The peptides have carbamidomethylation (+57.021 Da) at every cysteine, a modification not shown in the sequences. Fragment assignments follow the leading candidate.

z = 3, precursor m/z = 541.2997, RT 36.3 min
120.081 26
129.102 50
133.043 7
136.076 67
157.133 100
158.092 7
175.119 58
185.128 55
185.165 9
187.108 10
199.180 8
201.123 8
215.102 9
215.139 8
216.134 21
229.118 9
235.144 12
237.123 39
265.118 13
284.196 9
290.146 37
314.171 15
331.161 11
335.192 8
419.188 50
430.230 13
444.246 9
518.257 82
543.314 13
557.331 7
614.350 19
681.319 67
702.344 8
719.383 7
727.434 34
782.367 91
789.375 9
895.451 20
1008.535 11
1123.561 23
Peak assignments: 175.119 (y1+), 290.146 (y2+), 419.188 (y3+), 518.257 (y4+), 681.319 (y5+), 782.367 (y6+), 895.451 (y7+), 1008.535 (y8+), 1123.561 (y9+), 719.383 (y12++), 185.128 (b2+), 284.196 (b3+), 614.350 (b6+), 727.434 (b7+), 158.092 (y1-NH3+), 157.133 (a2+), 187.108 (int. VS), 201.123 (int. DL-CO), 215.139 (int. IT), 216.134 (int. SK), 229.118 (int. DL), 237.123 (int. TY-CO), 265.118 (int. TY), 331.161 (int. SKD), 430.230 (int. VSKD), 444.246 (int. SKDL), 136.076 (imm(Y))
Proposed peptides: {"ALVSKDLITYVEDR": 0.99}
Cleavages seen: 11 of 13 | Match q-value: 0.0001 | Measured neutral mass: 1620.877 Da

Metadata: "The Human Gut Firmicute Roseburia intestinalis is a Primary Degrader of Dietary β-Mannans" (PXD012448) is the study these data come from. Sample species: Roseburia intestinalis L1-82. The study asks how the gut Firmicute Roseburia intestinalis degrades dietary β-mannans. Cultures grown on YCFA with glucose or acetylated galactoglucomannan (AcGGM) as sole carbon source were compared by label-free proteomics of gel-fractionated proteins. Sample conditions: strain: L1-82; genome: PRJNA30005; medium: YCFA with 0.5% glucose; time: mid-exponential phase. Enzyme: trypsin. The mass spectrometer used was Q Exactive, with HCD as the fragmentation method.